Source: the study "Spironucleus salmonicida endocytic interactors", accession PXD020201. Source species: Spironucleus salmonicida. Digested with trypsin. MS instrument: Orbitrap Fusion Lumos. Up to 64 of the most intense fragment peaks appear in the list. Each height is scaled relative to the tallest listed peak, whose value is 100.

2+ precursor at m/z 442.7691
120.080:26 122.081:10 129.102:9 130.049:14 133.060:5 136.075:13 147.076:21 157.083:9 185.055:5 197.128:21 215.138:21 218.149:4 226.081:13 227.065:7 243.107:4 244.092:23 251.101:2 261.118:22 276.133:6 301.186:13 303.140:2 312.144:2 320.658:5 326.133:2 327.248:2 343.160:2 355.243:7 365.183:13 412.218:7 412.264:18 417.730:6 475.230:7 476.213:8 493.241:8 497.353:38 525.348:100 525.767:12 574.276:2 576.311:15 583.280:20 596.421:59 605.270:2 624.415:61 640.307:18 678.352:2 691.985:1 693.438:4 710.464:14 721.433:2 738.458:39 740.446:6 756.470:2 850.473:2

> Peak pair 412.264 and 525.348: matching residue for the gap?
The gap comes to 113.084. The residue that fits is leucine or isoleucine (L/I), residue mass 113.084.

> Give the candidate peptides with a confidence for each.
RVVGLVNQ, almost certain

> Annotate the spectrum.
147.08 [y1], 261.12 [y2], 355.24 [b3], 412.26 [b4], 525.35 [b5], 624.42 [b6], 738.46 [b7], 130.05 [y1-17], 243.11 [y2-18], 244.09 [y2-17], 343.16 [y3-17], 721.43 [b7-17], 327.25 [a3], 497.35 [a5], 596.42 [a6], 710.46 [a7]

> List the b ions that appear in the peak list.
b3, b4, b5, b6 and b7.

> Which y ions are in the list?
y1 and y2.

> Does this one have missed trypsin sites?
1 (after R1).